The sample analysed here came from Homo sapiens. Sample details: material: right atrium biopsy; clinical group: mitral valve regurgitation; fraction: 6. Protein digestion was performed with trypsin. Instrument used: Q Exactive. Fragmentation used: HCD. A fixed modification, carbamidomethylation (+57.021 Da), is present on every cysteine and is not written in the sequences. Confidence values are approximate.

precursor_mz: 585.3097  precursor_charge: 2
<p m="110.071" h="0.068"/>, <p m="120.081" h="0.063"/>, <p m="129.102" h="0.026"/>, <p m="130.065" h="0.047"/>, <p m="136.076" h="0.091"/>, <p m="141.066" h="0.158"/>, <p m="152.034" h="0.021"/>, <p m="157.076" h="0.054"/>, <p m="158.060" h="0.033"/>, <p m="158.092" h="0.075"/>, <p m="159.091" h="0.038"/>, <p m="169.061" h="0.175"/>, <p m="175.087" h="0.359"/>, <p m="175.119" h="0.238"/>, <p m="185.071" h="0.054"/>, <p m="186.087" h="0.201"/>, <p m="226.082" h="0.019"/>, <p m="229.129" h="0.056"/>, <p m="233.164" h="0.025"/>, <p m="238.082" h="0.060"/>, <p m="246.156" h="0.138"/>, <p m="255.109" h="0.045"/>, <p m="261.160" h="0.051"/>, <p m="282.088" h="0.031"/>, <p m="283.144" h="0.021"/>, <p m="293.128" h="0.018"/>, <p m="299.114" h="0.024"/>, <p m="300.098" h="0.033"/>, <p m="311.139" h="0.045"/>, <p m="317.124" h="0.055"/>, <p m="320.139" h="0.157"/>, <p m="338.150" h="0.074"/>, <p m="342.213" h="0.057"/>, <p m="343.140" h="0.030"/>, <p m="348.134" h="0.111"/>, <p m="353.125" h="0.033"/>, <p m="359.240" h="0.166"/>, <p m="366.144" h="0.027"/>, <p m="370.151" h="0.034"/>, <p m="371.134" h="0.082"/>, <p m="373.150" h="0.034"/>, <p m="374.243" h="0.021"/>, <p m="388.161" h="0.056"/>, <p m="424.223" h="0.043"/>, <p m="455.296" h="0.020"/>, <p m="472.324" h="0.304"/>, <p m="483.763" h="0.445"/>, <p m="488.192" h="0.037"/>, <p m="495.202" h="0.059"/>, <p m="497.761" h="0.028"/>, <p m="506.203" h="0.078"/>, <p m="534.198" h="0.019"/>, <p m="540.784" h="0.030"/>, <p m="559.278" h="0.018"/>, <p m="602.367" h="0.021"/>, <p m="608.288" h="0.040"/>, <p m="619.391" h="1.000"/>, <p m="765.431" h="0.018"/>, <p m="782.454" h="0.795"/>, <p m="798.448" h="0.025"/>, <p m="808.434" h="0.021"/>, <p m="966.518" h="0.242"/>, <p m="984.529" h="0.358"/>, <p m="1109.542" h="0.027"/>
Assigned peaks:
mz,ion
175.119,y(1) +R
246.156,y(2) +A
359.240,y(3) +L
472.324,y(4) +L
619.391,y(5) +F
782.454,y(6) +Y
984.529,y(7) +W[Oxidation]
186.087,b(2) +AN
388.161,b(3) +W[Oxidation]
229.129,y(2)-17
342.213,y(3)-17
455.296,y(4)-17
602.367,y(5)-17
765.431,y(6)-17
169.061,b(2)-17
370.151,b(3)-18
371.134,b(3)-17
534.198,b(4)-17
158.092,a(2)
233.164,internal-FL-28
261.160,internal-FL
283.144,internal-YF-28
311.139,internal-YF
317.124,internal-NW[Oxidation]
338.150,internal-W[Oxidation]Y-28
366.144,internal-W[Oxidation]Y
374.243,internal-FLL
424.223,internal-YFL
120.081,immonium F
136.076,immonium Y
159.091,immonium W
Putative IDs: {"ANW[Oxidation]YFLLAR": "90%"}
Modified residues: oxidation on W3
Formula: C57H80N14O13
Precursor mass error: +1.6 ppm
Bond coverage: 7 of 8
From protein: Medium-chain specific acyl-CoA dehydrogenase, mitochondrial (ACADM, P11310)
Measured neutral mass: 1168.605 Da
Residues the ladder does not order: A1-N2